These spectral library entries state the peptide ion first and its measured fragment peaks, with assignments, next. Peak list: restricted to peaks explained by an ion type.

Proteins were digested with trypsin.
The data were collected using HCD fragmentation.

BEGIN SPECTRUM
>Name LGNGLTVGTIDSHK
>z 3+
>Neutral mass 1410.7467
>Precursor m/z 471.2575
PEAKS
Peak: 110.072 / 1.000 <imm(H)>
Peak: 129.103 / 0.516 <y1-H2O>
Peak: 130.087 / 0.335 <y1-NH3>
Peak: 143.118 / 0.346 <a2>
Peak: 147.113 / 0.486 <y1>
Peak: 171.113 / 0.327 <b2>
Peak: 284.172 / 0.247 <y2>
Peak: 371.202 / 0.352 <y3>
Peak: 486.230 / 0.382 <y4>
Peak: 599.312 / 0.418 <y5>
Peak: 700.362 / 0.183 <y6>
Peak: 739.374 / 0.270 <y7-H2O>
Peak: 757.385 / 0.938 <y7>
Peak: 856.452 / 0.273 <y8>
Peak: 957.499 / 0.378 <y9>
END SPECTRUM
Confidence in the match: 99%